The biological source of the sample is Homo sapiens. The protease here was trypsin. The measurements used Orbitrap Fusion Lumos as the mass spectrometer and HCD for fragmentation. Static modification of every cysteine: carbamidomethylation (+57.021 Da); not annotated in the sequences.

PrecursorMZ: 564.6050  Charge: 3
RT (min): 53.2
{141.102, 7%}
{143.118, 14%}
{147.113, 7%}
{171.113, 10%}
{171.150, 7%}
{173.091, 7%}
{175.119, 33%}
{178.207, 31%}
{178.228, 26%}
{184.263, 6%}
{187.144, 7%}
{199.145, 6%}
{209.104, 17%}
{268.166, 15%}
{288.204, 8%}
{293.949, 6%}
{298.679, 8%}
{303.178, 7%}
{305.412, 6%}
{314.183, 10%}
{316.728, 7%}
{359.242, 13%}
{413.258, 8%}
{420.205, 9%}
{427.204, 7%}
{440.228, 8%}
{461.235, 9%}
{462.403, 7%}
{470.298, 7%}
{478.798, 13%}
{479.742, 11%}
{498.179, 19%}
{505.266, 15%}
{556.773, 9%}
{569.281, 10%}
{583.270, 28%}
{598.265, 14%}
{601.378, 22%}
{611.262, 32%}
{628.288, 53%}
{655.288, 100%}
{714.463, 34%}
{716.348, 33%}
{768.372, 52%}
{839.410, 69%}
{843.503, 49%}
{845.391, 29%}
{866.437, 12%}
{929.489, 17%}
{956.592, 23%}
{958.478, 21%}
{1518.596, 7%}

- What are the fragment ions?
  y1 at 175.12 | y4 at 598.27 | y5 at 655.29 | y6 at 768.37 | y7 at 839.41 | y7^2 at 420.21 | b2 at 209.10 | b4 at 498.18 | b5 at 611.26 | b6^2 at 427.20 | a5 at 583.27

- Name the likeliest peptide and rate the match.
  HAECLK(gg)ALGYMER (confidence 0.99)

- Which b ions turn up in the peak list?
  b2, b4, b5 and b6.

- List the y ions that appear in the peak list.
  y1, y4, y5, y6 and y7.